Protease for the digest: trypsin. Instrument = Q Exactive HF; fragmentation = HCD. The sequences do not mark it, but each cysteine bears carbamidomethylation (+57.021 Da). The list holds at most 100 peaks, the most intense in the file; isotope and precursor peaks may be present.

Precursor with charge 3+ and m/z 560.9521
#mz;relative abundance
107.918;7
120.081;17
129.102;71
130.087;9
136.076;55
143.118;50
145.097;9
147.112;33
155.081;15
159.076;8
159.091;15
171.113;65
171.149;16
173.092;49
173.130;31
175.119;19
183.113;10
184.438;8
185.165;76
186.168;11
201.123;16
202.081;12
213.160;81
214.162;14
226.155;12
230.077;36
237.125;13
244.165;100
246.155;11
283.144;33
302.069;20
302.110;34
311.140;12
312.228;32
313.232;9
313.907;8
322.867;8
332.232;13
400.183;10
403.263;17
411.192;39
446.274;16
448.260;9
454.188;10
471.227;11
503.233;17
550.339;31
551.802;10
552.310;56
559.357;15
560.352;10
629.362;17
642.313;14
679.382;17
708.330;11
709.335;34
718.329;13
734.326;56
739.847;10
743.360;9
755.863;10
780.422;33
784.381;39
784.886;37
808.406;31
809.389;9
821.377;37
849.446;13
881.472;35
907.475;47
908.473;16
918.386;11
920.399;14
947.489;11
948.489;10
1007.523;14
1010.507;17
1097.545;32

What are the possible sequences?
IGLNDASETTEFAGKK
Posterior probability: 99%

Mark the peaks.
120.081 → F immonium
129.102 → y1-H2O
130.087 → y1-NH3
143.118 → a2
147.112 → y1
171.113 → b2
332.232 → y3
400.183 → internal-GLND
403.263 → y4
550.339 → y5
642.313 → y12(2+)
679.382 → y6
755.863 → y14(2+)
780.422 → y7
784.381 → y15(2+)
784.886 → y15(2+)+i
881.472 → y8
1010.507 → y9
1097.545 → y10